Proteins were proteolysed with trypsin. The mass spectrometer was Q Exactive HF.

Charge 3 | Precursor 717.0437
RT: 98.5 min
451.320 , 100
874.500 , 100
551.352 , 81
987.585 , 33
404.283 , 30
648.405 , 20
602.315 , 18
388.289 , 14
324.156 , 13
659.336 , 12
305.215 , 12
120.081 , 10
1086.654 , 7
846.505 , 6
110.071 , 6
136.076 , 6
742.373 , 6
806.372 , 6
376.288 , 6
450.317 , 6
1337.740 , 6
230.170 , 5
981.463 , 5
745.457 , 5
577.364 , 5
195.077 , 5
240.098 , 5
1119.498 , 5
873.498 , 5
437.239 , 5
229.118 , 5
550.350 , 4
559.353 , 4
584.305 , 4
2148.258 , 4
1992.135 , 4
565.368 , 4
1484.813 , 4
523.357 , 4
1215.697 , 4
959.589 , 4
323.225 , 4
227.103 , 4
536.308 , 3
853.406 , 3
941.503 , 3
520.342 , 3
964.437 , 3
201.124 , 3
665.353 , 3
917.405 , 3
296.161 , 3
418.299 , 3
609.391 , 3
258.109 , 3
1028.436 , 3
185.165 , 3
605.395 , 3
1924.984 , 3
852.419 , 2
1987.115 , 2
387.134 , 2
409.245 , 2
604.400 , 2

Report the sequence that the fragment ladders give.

Charge 3+ and m/z 717.0437 put the neutral mass of the precursor at 2148.109 Da.

y series | from C-terminus | start H2O + H+ (19.018):
y1 451.320: +432.302 = K(+304.21)
y2 602.315: +150.995 = C(+47.98)
y3 659.336: +57.021 = G
y4 806.372: +147.036 = M(+15.99)
From the end of the y ladder to the whole peptide (MH+): 1342.74 = a gap, not read here

The b-ion series, read from the N-terminus, with a start of 1.007 (one proton):
b1 404.283: +403.276 = V with the terminal +304.21
b2 551.352: +147.069 = F
b3 648.405: +97.053 = P
b4 745.457: +97.052 = P
b5 874.500: +129.043 = E
b6 987.585: +113.085 = L/I
b7 1086.654: +99.069 = V
b8 1215.697: +129.043 = E

Across the two ladders, b 1215.697 to the complement of y 806.372: 128.05 = Q

The matched sequence, [+304.2071]-VFPPEIVEQM[+15.9949]GC[+47.9847]K[+304.2071], has a theoretical mass of 2148.109 Da. The mass differences alone cannot distinguish L from I.

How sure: 90%
Fragment assignments: 451.320: y1, 602.315: y2, 659.336: y3, 806.372: y4, 404.283: b1, 551.352: b2, 648.405: b3, 745.457: b4, 874.500: b5, 987.585: b6, 1086.654: b7, 1215.697: b8, 584.305: y2-18, 742.373: y4-64, 917.405: y5-17, 376.288: a1, 523.357: a2, 846.505: a5, 959.589: a6, 201.124: internal VE-28, 227.103: internal PE, 229.118: internal VE, 240.098: internal EQ-18, 258.109: internal EQ, 324.156: internal PPE, 437.239: internal PPEI, 536.308: internal PPEIV, 665.353: internal PPEIVE, 120.081: imm(F), 305.215: cleaved tag